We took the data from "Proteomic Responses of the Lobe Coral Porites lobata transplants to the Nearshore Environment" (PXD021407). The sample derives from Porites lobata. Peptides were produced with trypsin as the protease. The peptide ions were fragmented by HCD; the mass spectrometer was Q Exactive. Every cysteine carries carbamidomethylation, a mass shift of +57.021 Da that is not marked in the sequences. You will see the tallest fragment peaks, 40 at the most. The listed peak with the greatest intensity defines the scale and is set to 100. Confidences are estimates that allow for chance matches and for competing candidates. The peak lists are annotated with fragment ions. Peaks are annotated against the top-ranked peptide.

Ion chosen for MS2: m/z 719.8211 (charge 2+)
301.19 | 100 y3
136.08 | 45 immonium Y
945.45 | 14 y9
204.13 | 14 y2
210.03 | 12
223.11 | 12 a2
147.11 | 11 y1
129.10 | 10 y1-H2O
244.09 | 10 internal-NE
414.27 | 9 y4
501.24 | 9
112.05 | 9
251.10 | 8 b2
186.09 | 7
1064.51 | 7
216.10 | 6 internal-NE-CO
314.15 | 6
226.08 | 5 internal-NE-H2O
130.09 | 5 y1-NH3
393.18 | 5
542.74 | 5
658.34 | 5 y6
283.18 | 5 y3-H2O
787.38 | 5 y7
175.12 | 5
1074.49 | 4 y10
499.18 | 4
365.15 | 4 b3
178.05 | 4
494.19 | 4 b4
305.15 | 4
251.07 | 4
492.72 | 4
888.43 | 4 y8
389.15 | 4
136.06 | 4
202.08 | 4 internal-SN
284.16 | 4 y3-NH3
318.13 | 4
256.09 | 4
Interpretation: YSNEGTEEDIPGK
Match probability: 99%
Mods: none
Formula: C60H91N15O26
Theoretical neutral mass: 1437.6260 Da
Error: +1.2 ppm
Bond coverage: 10 of 12
From protein: Uncharacterized protein (PLOB_00016449, A0ABN8MSC6)
Species: Porites lobata
Observed mass: 1437.628 Da